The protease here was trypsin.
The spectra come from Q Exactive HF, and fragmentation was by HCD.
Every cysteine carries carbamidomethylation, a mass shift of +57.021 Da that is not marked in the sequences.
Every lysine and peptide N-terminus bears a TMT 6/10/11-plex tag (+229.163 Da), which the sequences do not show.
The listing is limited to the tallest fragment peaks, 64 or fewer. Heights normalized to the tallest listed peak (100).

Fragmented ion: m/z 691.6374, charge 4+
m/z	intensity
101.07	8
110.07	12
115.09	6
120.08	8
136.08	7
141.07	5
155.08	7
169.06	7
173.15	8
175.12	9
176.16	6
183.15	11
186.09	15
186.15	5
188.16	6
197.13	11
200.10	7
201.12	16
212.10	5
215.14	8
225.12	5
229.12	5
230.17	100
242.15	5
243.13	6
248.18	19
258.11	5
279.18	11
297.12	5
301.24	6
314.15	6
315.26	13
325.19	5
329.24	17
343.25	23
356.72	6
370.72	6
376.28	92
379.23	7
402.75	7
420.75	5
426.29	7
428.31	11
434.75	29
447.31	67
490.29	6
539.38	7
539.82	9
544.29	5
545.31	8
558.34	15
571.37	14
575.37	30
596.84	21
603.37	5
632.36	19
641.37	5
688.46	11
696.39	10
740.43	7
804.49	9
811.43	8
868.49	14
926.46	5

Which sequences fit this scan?
IM(+15.99)IHQPLGGAQGQAADIEIQAK
How sure: very strong

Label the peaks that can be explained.
230.17 = tag ion, 376.28 = y1, 447.31 = y2, 575.37 = y3, 434.75 = b5^2, 343.25 = b1, 596.84 = b9^2, 632.36 = b10^2, 201.12 = internal-DI-CO, 186.09 = internal-QG, 558.34 = y3-NH3, 868.49 = b5, 315.26 = a1, 110.07 = imm H, 688.46 = y4, 696.39 = b11^2, 539.82 = b7^2, 804.49 = b5-CH4SO, 101.07 = imm Q, 215.14 = internal-IE-CO, 740.43 = b4, 426.29 = b2-CH4SO, 200.10 = internal-AQ, 539.38 = b3-CH4SO, 314.15 = internal-QGQ, 370.72 = b4^2, 490.29 = b2, 243.13 = internal-IE, 258.11 = internal-AAD, 603.37 = b3, 229.12 = internal-DI, 325.19 = internal-PLGG, 225.12 = internal-IE-H2O, 242.15 = internal-IQ

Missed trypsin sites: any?
No site was missed.

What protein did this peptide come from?
ATP-dependent Clp protease proteolytic subunit (EMIHUDRAFT_465547, R1DCS9), residues 224 to 245.

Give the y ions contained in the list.
y1, y2, y3 and y4.